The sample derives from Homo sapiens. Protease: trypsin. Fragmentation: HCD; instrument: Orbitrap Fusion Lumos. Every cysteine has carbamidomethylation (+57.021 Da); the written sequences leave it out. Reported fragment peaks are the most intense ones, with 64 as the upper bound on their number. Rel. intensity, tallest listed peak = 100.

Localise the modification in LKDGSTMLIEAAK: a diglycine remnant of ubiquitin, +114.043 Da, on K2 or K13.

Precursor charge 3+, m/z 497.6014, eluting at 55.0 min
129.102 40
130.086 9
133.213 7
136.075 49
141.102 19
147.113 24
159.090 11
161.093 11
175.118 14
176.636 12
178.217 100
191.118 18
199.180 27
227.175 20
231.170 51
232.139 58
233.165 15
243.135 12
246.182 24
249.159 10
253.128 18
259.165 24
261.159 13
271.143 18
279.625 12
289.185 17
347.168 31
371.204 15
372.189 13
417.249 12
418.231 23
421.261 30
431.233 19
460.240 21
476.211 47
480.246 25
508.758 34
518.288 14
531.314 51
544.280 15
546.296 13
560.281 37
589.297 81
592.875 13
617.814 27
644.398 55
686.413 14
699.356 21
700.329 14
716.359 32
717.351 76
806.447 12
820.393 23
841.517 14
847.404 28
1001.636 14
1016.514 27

The site turns out to be K2: LK(+114.04)DGSTMLIEAAK. A fit to y5 at 531.314, y6 at 644.398 and b6 at 716.359 is obtained with K2 and not with K13.

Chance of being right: 0.99
Matched peaks: y6 644.398, y5 531.314, y1-H2O 129.102, b6 716.359, b7 847.404, y1 147.113, y4 418.231, y3 289.185, y1-NH3 130.086